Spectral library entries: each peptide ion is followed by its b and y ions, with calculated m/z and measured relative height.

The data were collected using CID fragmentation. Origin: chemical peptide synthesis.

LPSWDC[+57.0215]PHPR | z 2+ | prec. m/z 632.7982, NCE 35
211.144 3 b2
272.172 14 y2
298.176 3 b3
333.661 1 y5²⁺
391.174 1 y6²⁺
409.231 2 y3
484.214 8 y7²⁺
484.255 8 b4
497.216 1 b8²⁺
506.283 17 y4
527.730 27 y8²⁺
576.256 100 y9²⁺
599.282 21 b5
666.314 36 y5
759.313 3 b6
781.341 20 y6
856.366 1 b7
967.420 14 y7
993.425 14 b8
1054.452 24 y8
1090.477 1 b9
1151.505 2 y9

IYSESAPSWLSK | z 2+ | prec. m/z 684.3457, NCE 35
234.145 4 y2
277.155 19 b2
347.229 6 y3
359.200 1 y6²⁺
364.187 7 b3
493.229 6 b4
533.308 2 y4
546.272 6 y10²⁺
580.261 6 b5
620.340 3 y5
627.804 6 y11²⁺
651.298 38 b6
717.393 99 y6
748.351 1 b7
788.430 29 y7
835.383 1 b8
875.462 38 y8
1004.505 15 y9
1021.463 4 b9
1091.537 100 y10
1134.547 8 b10
1221.579 3 b11
1254.600 2 y11

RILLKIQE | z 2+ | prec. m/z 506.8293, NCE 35
148.060 1 y1
259.153 40 y4²⁺
270.192 3 b2
276.119 22 y2
312.731 1 b5²⁺
369.273 7 b6²⁺
372.237 3 y6²⁺
383.277 15 b3
389.203 14 y3
433.303 25 b7²⁺
496.361 72 b4
517.298 13 y4
624.456 77 b5
630.382 6 y5
737.540 100 b6
743.466 6 y6
856.550 9 y7
865.598 3 b7

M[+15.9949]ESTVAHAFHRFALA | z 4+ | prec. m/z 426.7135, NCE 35
203.139 8 y2
274.176 2 y3
277.085 14 b2
289.176 2 y5²⁺
311.508 17 y8³⁺
357.195 16 y9³⁺
357.706 16 y6²⁺
364.117 6 b3
376.503 38 b10³⁺
386.668 12 b7²⁺
413.896 19 y11³⁺
421.245 1 y4
422.187 1 b8²⁺
431.240 2 y7²⁺
447.579 26 y12³⁺
465.165 18 b4
466.759 15 y8²⁺
476.590 100 y13³⁺
477.559 35 b12³⁺
495.721 38 b9²⁺
519.604 14 y14³⁺
564.233 7 b5
564.251 7 b10²⁺
570.807 64 y10²⁺
577.346 9 y5
620.341 18 y11²⁺
635.271 2 b6
642.301 2 b11²⁺
670.865 9 y12²⁺
714.381 2 y13²⁺
714.405 2 y6
715.835 1 b12²⁺
751.354 20 b13²⁺
772.329 1 b7
843.367 2 b8
861.473 1 y7
932.510 1 y8
1069.569 1 y9